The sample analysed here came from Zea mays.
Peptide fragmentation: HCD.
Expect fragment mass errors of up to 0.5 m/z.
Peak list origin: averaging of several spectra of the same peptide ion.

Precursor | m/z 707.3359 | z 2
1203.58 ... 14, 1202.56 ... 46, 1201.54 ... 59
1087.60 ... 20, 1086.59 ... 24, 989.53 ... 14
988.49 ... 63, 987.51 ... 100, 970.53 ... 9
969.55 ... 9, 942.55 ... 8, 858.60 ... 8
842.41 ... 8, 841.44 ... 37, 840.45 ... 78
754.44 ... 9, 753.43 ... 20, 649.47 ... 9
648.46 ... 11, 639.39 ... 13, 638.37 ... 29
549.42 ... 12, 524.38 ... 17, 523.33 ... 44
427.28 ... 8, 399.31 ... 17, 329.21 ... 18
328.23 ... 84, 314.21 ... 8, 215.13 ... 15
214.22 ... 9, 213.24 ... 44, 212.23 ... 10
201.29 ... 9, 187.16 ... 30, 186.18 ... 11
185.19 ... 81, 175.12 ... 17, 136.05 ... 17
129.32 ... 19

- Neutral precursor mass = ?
  Mass (neutral) 1412.657 Da, computed as (m/z − 1.00728) × 2.

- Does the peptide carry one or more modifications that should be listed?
  No reportable modification.

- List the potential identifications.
    LVDVFSDDSNFR, firm, 99%

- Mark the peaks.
  y1 = 175.12, a2 = 185.19, b2 = 213.24, b3 = 328.23, a4 = 399.31, b4 = 427.28, y4 = 523.33, y4 iso1 = 524.38, y5 = 638.37, y5 iso1 = 639.39, y6 = 753.43, y6 iso1 = 754.44, y7 = 840.45, y7 iso1 = 841.44, y8-H2O = 969.55, y8 = 987.51, y8 iso1 = 988.49, y9 = 1086.59, y9 iso1 = 1087.60, y10 = 1201.54, y10 iso1 = 1202.56

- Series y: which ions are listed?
  y1, y4, y5, y6, y7, y8, y9 and y10.

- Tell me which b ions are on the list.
  b2, b3 and b4.

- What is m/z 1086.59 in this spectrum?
  The ion at m/z 1086.59 is y9, corresponding to the last 9 residues (VFSDDSNFR), charge 1+.

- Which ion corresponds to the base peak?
  The peak at m/z 987.51 comes from y8, that is, the last 8 residues (FSDDSNFR), charge 1+.